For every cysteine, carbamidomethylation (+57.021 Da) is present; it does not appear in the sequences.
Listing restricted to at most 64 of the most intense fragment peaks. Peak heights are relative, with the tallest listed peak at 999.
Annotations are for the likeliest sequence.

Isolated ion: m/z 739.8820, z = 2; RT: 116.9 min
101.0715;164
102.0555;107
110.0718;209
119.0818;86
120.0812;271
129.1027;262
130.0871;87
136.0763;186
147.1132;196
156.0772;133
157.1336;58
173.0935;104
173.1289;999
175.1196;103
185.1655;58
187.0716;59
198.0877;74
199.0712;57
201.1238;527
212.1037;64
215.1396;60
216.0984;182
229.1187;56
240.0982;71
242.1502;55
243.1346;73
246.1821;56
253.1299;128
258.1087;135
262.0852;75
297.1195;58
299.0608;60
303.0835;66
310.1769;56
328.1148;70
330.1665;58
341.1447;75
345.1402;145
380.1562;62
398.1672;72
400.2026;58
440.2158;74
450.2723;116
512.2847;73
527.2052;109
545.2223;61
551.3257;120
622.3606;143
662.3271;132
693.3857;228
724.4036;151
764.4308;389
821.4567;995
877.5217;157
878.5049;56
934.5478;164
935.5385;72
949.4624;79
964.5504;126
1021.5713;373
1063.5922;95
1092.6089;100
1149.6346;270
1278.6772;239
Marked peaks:
101.0715 Imm-Q
102.0555 a1
120.0812 Imm-F
129.1027 y1-H2O
130.0871 y1-NH3
136.0763 Imm-Y
147.1132 y1
173.0935 a2
310.1769 y2
345.1402 internal SQE
398.1672 b4-H2O
512.2847 internal PPGFL
545.2223 b5
724.4036 y6
821.4567 y7
934.5478 y8
1063.5922 y9
1278.6772 y11
Interpretation: EASQELPPGFLYK (99%)
Modifications: none | Elemental formula: C69H103N15O21 | Calculated monoisotopic mass: 1477.7453 Da | Error: +2.8 ppm | Neutral mass: 1477.749 Da
Probable second peptide in the scan: TVEGAGSIAAATGFVK, charge 2, m/z 739.90; its peaks: b2 201.1238, y2 246.1821, b3 330.1665, y4 450.2723, y6 622.3606, y8 764.4308, y9 877.5217, y10 964.5504, y11 1021.5713, y12 1092.6089, y13 1149.6346

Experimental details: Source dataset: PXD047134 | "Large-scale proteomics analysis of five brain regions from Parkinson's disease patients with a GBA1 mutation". Taxon: Homo sapiens. Sample conditions: material: brain tissue; clinical group: idiopathic Parkinson's disease. Protease for the digest: trypsin. Precursors were fragmented using HCD; instrument: Q Exactive HF.